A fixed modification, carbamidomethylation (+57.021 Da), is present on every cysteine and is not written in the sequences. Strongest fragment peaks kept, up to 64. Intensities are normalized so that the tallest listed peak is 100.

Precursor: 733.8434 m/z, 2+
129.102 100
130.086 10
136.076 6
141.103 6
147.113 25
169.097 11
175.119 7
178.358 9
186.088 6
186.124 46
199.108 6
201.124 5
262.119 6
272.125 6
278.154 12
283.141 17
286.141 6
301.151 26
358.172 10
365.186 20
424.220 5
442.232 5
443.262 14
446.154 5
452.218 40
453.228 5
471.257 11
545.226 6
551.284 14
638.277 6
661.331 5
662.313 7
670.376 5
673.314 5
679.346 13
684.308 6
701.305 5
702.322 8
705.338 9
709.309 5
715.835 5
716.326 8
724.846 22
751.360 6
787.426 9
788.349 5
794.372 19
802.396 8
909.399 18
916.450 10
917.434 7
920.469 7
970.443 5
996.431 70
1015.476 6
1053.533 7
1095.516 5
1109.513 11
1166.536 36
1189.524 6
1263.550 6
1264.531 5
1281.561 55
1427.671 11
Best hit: GKDGLSDDQVSSMK (confidence 99%)
Observed mass: 1465.672 Da
Peak labels: 147.11: y1, 278.15: y2, 365.19: y3, 452.22: y4, 551.28: y5, 679.35: y6, 794.37: y7, 909.40: y8, 996.43: y9, 1109.51: y10, 1166.54: y11, 1281.56: y12, 705.34: y13++, 186.12: b2, 301.15: b3, 358.17: b4, 471.26: b5, 673.31: b7, 788.35: b8, 1015.48: b10, 1189.52: b12, 129.10: y1-H2O, 130.09: y1-NH3, 661.33: y6-H2O, 662.31: y6-NH3, 1263.55: y12-H2O, 1264.53: y12-NH3, 169.10: b2-NH3, 283.14: b3-H2O, 443.26: a5, 724.85: prec-H2O++, 201.12: internal-LS, 286.14: internal-DGL, 446.15: internal-SDDQ

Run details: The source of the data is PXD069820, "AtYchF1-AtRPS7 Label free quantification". Biological source: Arabidopsis thaliana. Sample details: material: whole seedlings; time: 11 days old. The proteins underwent trypsin digestion. Mass spectrometer: Orbitrap Fusion Lumos. Fragmentation method: HCD.